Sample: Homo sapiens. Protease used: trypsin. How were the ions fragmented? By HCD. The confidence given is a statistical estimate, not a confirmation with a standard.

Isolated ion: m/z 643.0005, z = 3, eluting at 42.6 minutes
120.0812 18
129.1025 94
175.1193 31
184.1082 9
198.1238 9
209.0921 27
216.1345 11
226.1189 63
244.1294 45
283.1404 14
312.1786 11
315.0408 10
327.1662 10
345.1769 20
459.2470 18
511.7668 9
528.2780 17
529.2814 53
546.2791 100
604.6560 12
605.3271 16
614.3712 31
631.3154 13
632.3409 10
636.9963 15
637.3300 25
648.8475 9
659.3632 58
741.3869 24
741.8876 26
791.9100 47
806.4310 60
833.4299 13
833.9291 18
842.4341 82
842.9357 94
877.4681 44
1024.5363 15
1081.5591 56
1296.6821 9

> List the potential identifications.
DKTTGQSKGFAFISFHR (almost certain)

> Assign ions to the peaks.
175.1193	y1
312.1786	y2
459.2470	y3
546.2791	y4
659.3632	y5
806.4310	y6
877.4681	y7
1024.5363	y8
1081.5591	y9
605.3271	y10(2+)
1296.6821	y11
648.8475	y11(2+)
741.3869	y13(2+)
791.9100	y14(2+)
528.2780	y14(3+)
842.4341	y15(2+)
604.6560	y16(3+)
244.1294	b2
345.1769	b3
833.4299	y15-H2O(2+)
833.9291	y15-NH3(2+)
226.1189	b2-H2O
327.1662	b3-H2O
216.1345	a2
636.9963	precursor-H2O(3+)
637.3300	precursor-NH3(3+)
120.0812	F immonium
741.8876	y13(2+) isotope
842.9357	y15(2+) isotope